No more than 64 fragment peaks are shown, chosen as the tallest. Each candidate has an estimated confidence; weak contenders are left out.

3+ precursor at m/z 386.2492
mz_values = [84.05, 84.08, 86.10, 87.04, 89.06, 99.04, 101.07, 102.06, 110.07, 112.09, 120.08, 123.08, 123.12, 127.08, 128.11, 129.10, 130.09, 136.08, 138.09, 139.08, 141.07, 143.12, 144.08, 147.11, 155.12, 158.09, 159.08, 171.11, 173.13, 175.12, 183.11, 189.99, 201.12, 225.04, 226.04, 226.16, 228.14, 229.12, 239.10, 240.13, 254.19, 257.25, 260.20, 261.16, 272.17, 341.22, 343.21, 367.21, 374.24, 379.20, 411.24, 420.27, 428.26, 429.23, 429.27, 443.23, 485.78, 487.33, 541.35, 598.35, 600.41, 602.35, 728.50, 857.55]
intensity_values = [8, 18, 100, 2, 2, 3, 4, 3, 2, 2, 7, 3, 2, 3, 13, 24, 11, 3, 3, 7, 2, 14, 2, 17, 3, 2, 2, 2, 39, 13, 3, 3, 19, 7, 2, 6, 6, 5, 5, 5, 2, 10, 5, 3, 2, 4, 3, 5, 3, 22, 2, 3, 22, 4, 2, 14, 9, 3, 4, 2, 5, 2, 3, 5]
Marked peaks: y1 +K at 147.11, y2 +I at 260.20, y4 +NI at 487.33, y5 +L at 600.41, y6 +K at 728.50, y7 +E at 857.55, y7^2 at 429.27, b2 +VT at 201.12, b4 +VE at 429.23, y1-18 at 129.10, y1-17 at 130.09, y7-18^2 at 420.27, b2-18 at 183.11, a2 at 173.13, internal LN at 228.14, internal VE at 229.12, internal LNI at 341.22, Imm-E-18 at 84.05, Imm-K-17 at 84.08, Imm-L/I at 86.10, Imm-E at 102.06
Top candidate: VTVEKLNIIK
Estimated confidence: 99%
Mods: none | Molecular formula: C53H97N13O15 | Theoretical neutral mass: 1155.7227 Da | Explained intensity: 56% | Bonds covered: 7 of 9 | Taxon: Nitrospira moscoviensis | Measured neutral mass: 1155.726 Da

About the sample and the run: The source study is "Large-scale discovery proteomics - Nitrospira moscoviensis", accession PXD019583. Sample species: Nitrospira moscoviensis. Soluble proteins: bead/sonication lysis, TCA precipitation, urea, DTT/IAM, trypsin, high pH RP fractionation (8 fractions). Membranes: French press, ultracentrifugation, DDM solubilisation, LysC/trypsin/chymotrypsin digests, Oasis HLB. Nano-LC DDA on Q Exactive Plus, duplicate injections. Experimental condition: strain: M-1; genome: NZ_CP011801.1; material: cells; medium: NOB mineral salts medium with nitrite; setting: membrane bioreactor, steady state; extract: membrane protein fraction (DDM solubilised). The sample was digested using trypsin.